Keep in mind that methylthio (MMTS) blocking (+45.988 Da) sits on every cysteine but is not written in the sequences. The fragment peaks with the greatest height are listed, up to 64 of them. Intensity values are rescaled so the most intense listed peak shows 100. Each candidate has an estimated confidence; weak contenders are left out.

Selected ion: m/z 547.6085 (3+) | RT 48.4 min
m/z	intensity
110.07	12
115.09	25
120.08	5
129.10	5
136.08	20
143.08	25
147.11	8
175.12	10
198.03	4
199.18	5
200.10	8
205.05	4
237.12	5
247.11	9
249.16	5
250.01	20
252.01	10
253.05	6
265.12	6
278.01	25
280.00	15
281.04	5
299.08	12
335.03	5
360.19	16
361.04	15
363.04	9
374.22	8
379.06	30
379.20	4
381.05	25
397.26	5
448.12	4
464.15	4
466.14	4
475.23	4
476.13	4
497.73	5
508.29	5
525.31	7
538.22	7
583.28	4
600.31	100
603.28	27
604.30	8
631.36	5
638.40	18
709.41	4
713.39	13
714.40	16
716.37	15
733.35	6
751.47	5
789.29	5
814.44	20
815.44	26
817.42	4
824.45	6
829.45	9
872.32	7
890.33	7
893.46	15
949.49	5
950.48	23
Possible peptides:
* CMVHSAGGTLIQHLK | fairly high
Mods: only the fixed ones
Formula: C69H117N21O19S3
Precursor error: +2.4 ppm
Bond coverage: 8 of 14
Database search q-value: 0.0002
Taxon: Rattus norvegicus
Peak labels: y1 (147.11), y3 (397.26), y4 (525.31), y5 (638.40), y12 2+ (631.36), b2 (281.04), b8 (789.29), b9 (890.33), y1-H2O (129.10), y4-NH3 (508.29), b9-H2O (872.32), a2 (253.05), imm(H) (110.07)

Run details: The sample material stems from Rattus norvegicus. Experimental condition: strain: BXH6 recombinant inbred; material: liver; genotype: wild type. The peptides result from digestion with trypsin. Acquisition details: instrument Orbitrap Exploris 480, fragmentation HCD.